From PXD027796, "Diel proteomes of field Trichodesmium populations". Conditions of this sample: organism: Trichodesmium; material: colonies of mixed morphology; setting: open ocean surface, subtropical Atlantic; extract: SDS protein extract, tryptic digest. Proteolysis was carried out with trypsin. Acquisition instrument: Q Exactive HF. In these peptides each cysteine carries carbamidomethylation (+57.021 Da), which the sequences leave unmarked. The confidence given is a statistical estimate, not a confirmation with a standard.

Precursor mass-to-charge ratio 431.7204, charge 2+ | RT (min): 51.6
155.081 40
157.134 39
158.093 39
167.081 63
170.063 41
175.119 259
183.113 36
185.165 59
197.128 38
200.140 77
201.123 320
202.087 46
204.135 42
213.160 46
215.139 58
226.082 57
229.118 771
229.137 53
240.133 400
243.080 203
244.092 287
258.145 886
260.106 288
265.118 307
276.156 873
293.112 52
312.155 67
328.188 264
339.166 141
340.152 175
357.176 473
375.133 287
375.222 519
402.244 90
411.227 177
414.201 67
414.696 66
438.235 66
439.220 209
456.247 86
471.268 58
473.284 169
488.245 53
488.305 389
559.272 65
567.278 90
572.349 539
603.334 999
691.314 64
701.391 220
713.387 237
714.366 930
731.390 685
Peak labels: none made
Peptide: no confident match
Measured neutral mass: 861.426 Da